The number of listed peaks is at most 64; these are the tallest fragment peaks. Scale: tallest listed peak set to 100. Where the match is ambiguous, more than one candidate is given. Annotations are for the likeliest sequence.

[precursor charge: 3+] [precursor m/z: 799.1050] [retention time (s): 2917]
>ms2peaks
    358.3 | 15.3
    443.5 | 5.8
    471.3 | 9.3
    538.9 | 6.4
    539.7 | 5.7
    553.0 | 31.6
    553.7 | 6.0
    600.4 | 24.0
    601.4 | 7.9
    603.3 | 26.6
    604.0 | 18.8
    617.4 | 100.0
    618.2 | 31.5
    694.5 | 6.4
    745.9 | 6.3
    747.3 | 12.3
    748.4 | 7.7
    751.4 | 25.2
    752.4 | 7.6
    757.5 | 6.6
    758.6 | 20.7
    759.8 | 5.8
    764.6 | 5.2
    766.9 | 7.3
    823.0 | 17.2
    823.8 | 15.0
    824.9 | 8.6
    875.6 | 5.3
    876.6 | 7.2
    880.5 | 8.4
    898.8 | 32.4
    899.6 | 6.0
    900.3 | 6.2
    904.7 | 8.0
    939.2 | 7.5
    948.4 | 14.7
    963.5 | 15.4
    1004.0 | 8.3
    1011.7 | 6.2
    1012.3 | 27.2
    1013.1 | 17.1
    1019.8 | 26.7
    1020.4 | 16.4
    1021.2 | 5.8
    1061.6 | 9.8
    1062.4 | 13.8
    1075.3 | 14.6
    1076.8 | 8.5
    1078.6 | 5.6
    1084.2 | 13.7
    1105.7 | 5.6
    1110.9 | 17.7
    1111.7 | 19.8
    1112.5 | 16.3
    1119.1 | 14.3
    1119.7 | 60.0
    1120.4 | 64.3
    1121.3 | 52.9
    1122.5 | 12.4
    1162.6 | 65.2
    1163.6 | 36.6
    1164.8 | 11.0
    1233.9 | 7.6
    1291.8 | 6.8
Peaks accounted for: b6^2+ = 617.4, y10 = 1162.6, y10 M+1 = 1163.6, y13^2+ = 898.8, b5^2+ = 553.0, b13^2+ = 1012.3, y15^2+ = 1019.8, y6 = 751.4, b3 = 600.4, b9^2+ = 758.6, b10^2+ = 823.0, y14^2+ = 963.5, b1 = 358.3, b12^2+ = 948.4, b4 = 747.3, b14^2+ = 1061.6, b2 = 471.3, a5 = 1076.8, y7 = 880.5, b11^2+ = 904.7, b3 M+1 = 601.4, b4 M+1 = 748.4, b6 = 1233.9, y6 M+1 = 752.4, b12-H2O^2+ = 939.2, y11 = 1291.8, b8^2+ = 694.5, a2 = 443.5
Top hit: [TMT6plex]-QLEFK[TMT6plex]EPGQEYSQVVR (confident)
Modified residues: a TMT 6/10/11-plex tag on the N-terminus and a TMT 6/10/11-plex tag on K5 | Molecular formula: C102[13C]8H173N25[15N]2O32 | Theoretical neutral mass: 2394.2949 Da | Bond coverage: 13 of 15 | Neutral mass: 2394.293 Da | Stretches of unproven order: P7-G8, V15-R16

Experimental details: Species sampled: Pelagomonas calceolata. Recorded for this sample: strain: CCMP1756; material: cells; medium: Aquil synthetic seawater; mixed conditions: iron replete, deplete and resupply at high and low light, day and night, plus pooled reference; fraction: 9. Protease for the digest: trypsin. Peptides were fragmented with CID and the spectra were recorded on LTQ Orbitrap Velos. MS2 resolution: low (0.5 m/z tolerance).